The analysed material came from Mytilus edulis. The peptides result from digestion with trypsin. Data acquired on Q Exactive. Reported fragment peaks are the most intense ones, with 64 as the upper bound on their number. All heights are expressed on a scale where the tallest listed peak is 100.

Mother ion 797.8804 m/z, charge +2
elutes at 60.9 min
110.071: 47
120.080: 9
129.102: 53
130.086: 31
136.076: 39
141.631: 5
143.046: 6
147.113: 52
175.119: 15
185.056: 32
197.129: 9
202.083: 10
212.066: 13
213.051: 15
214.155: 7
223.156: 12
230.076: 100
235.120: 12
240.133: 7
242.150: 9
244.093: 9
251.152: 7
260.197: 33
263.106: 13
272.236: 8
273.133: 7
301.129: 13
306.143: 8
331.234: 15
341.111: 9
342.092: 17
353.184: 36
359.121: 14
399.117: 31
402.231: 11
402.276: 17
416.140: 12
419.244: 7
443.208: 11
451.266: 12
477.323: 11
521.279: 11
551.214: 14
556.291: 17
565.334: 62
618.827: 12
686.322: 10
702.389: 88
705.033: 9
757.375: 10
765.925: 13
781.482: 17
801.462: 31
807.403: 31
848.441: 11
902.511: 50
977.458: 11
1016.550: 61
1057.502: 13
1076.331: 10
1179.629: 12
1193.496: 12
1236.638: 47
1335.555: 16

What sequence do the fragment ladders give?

The uncharged mass of the precursor at m/z 797.8804 (2+) is 1593.746 Da.

In the y series, reading runs from the C-terminus and begins at water plus a proton (19.018):
y1 147.113: +128.095 = K
y2 260.197: +113.084 = L/I
y3 331.234: +71.037 = A
y4 402.276: +71.042 = A
y5 565.334: +163.058 = Y
y6 702.389: +137.055 = H
y7 801.462: +99.073 = V
y8 902.511: +101.049 = T
y9 1016.550: +114.039 = N
y10 1179.629: +163.079 = Y
y11 1236.638: +57.009 = G
Intact peptide (MH+) less the final y ion: 358.12 = a gap that this step does not resolve

The b ions, taken from the N-terminus, build up from a proton (1.007):
b2 230.076: +229.069 = a gap, perhaps D + N
b3 359.121: +129.045 = E
b4 416.140: +57.019 = G
b 1193.496: +777.356 = a gap that this step does not resolve
b 1335.555: +142.059 = tentatively A + A
Spacing between the final b ion and MH+ minus water: 241.19 = a gap, perhaps K + L/I

Partial sequence: [229.069 Da]EGYNTVHYAALK. L is written for L/I.

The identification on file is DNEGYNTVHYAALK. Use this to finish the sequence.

Gap 229.069 -> DN (229.070)
The whole peptide comes to 1593.742 Da, against 1593.746 measured.

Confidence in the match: 0.99
Peak identities: 147.113 is y1, 260.197 is y2, 331.234 is y3, 402.276 is y4, 565.334 is y5, 702.389 is y6, 801.462 is y7, 902.511 is y8, 1016.550 is y9, 1179.629 is y10, 1236.638 is y11, 618.827 is y11^2, 230.076 is b2, 359.121 is b3, 416.140 is b4, 1193.496 is b10, 1335.555 is b12, 129.102 is y1-18, 130.086 is y1-17, 212.066 is b2-18, 213.051 is b2-17, 341.111 is b3-18, 342.092 is b3-17, 399.117 is b4-17, 202.083 is a2, 244.093 is int NE, 273.133 is int HY-28, 301.129 is int HY, 306.143 is int YAA, 110.071 is immonium H, 136.076 is immonium Y